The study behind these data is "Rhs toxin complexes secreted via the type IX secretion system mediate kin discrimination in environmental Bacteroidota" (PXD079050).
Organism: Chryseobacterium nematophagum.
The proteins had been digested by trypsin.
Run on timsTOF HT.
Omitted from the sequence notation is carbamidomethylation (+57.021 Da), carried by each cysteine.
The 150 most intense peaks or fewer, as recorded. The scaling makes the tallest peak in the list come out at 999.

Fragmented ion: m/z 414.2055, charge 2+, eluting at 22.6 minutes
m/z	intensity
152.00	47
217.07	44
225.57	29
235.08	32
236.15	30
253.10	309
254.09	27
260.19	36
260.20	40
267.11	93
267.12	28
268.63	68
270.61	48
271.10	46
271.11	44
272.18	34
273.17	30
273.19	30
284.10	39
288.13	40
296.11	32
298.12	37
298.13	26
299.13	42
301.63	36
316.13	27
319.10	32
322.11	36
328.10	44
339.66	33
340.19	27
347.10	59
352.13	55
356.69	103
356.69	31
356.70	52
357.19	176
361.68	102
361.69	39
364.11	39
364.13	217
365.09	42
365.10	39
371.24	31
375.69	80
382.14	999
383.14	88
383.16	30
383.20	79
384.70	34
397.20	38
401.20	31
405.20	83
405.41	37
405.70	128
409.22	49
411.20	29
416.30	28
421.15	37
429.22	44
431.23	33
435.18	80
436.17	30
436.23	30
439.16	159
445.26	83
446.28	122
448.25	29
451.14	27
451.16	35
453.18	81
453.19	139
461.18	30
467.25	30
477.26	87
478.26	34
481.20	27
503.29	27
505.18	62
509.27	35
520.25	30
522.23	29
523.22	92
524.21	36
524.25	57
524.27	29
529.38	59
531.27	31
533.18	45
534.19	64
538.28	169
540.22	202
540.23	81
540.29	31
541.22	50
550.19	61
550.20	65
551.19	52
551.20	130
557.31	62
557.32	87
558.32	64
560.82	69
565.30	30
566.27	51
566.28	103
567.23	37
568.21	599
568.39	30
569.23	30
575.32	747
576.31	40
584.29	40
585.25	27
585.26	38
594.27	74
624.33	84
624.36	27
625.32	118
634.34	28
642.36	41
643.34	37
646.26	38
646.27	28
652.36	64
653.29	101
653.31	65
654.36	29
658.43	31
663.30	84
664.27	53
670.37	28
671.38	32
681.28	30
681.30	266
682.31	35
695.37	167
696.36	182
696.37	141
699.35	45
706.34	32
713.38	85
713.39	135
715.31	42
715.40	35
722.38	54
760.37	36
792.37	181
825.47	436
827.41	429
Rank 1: MYSAN(+0.98)LK (0.50)
Neutral mass: 826.396 Da
Fragment matches: y2 = 260.19, a2 = 267.12, b3-18 = 364.13, b3 = 382.14, precursor-18^2 = 405.20, precursor-17^2 = 405.70, b4-18 = 435.18, b4 = 453.18, b5-18 = 550.19, b5-17 = 551.19, b5 = 568.21, a6 = 653.29, b6-17 = 664.27, b6 = 681.30, y6 = 696.36